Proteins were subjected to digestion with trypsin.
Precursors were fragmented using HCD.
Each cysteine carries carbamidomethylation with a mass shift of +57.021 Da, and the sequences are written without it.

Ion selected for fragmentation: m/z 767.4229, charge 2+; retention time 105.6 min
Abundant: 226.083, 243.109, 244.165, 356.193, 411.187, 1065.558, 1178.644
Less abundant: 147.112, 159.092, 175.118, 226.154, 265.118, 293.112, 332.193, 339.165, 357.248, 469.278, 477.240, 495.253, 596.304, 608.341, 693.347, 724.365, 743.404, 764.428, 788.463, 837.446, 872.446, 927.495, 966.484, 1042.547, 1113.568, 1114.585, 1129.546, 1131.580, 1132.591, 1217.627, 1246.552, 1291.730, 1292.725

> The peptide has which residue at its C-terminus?
K, lysine.

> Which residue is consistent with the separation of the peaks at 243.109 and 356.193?
Delta = 113.084; match: leucine or isoleucine (L/I) (residue mass 113.084).

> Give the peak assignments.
{"y1 +K": 147.112, "y3 +NA": 332.193, "y4 +Y": 495.253, "y5 +T": 596.304, "y6 +Q": 724.365, "y7 +L": 837.446, "y8 +E": 966.484, "y9 +V": 1065.558, "y10 +L": 1178.644, "y11 +I": 1291.730, "b2 +NQ": 243.109, "b3 +I": 356.193, "b4 +L": 469.278, "b2-NH3": 226.083, "b3-NH3": 339.165, "int(TY)": 265.118, "y11 isotope": 1292.725}

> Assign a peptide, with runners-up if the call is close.
NQILVELQTYNAK (90%)

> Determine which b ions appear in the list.
b2, b3 and b4.

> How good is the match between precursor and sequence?
The computed m/z is 767.4172; the error is therefore +7.4 ppm.

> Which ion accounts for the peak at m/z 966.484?
The m/z 966.484 peak is y8, meaning the last 8 residues (ELQTYNAK), charge 1+.

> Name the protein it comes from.
Fimbrial assembly membrane protein (pilN, Q6MPI9, Bdellovibrio bacteriovorus), residues 72 to 84.